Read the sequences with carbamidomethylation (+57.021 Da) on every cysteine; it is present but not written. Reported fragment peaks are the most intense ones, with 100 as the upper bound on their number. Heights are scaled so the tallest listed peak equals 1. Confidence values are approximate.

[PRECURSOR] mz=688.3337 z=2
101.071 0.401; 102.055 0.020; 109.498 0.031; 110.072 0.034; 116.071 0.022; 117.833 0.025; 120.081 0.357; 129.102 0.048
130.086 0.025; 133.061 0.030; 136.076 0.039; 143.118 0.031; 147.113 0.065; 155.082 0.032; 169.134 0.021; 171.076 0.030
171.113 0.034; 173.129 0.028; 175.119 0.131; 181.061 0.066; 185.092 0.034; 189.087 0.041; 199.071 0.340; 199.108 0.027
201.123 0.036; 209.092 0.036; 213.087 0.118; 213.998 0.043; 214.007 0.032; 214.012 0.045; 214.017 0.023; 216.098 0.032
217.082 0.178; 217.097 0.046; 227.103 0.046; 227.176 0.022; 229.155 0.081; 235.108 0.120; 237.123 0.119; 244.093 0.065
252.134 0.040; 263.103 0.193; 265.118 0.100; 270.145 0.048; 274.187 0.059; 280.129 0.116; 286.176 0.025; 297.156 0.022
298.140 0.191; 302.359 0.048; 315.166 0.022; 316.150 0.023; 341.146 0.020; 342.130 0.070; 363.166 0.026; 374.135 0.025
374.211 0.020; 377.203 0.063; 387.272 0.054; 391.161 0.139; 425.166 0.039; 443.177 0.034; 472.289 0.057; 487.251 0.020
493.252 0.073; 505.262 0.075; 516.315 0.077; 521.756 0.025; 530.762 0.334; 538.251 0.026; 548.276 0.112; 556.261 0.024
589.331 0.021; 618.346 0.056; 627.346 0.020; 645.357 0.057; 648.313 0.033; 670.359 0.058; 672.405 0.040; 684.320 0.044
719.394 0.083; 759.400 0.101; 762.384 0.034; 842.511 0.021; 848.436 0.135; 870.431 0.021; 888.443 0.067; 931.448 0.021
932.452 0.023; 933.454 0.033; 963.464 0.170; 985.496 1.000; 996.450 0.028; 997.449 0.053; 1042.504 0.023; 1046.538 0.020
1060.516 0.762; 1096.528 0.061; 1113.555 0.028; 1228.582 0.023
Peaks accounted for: y1 (175.119), y2 (274.187), y3 (387.272), y4 (516.315), y5 (645.357), y6 (759.400), y7 (888.443), y8 (985.496), y8(2+) (493.252), y9 (1113.555), y10 (1228.582), b2 (263.103), b3 (391.161), y5-H2O (627.346), y7-H2O (870.431), y9-NH3 (1096.528), y9-H2O(2+) (548.276), b3-NH3 (374.135), a2 (235.108), a3 (363.166), internal DQP (341.146), Imm-Q (101.071), Imm-E (102.055), Imm-F (120.081)
Top hit: FDQPENEEIVR
Estimated confidence: probable
Calculated monoisotopic mass: 1374.6416 Da
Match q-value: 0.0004
Neutral mass: 1374.653 Da
Stretches of unproven order: none

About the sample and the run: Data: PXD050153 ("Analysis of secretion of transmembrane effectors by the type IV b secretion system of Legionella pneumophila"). Taxon: Legionella pneumophila. The peptides come from proteins digested with trypsin. The spectra come from Q Exactive, and fragmentation was by HCD.